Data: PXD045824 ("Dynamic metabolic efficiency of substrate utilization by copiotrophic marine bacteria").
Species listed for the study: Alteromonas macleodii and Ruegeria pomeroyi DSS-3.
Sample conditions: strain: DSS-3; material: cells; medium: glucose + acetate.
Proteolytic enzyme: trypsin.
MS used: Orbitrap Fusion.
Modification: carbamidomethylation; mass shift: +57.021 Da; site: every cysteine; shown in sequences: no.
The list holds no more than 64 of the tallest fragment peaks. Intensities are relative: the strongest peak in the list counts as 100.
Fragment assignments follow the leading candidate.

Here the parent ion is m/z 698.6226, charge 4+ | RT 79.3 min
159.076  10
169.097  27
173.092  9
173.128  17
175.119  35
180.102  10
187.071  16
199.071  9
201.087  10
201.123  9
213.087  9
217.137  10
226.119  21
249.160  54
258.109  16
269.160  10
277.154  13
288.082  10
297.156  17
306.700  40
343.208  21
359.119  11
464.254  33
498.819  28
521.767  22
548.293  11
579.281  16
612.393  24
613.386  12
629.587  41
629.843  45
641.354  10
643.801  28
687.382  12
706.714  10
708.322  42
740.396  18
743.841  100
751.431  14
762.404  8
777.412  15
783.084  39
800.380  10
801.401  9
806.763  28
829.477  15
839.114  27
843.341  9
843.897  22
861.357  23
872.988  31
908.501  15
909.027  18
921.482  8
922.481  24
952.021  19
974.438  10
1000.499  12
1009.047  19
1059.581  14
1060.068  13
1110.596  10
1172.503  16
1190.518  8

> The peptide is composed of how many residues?
26 amino acid residues.

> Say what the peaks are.
y1 = 175.119, int. PAG = 226.119, a2 = 249.160, b2 = 277.154, int. PAGA = 297.156, y8^2 = 498.819, y24^4 = 629.587, y24^4 isotope = 629.843, y11^2 = 687.382, y19^3 = 706.714, y20^3 = 740.396, y12^2 = 751.431, y22^3 = 783.084, y23^3 = 806.763, y14^2 = 829.477, y24^3 = 839.114, y15^2 = 872.988, y16^2 = 908.501, y17^2 = 952.021, y18^2 = 1009.047, y19^2 = 1059.581

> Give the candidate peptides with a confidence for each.
LYPAGATTNSASGVKDFDKVRPVLER - 99%
Probably mixed in: ADAASKDDSIESIAEEDDAEDLRPAR/4 at m/z 698.07, with b2 = 187.071, b3 = 258.109, y3 = 343.208, y5 = 612.393, b9 = 861.357, b10 = 974.438, b12 = 1190.518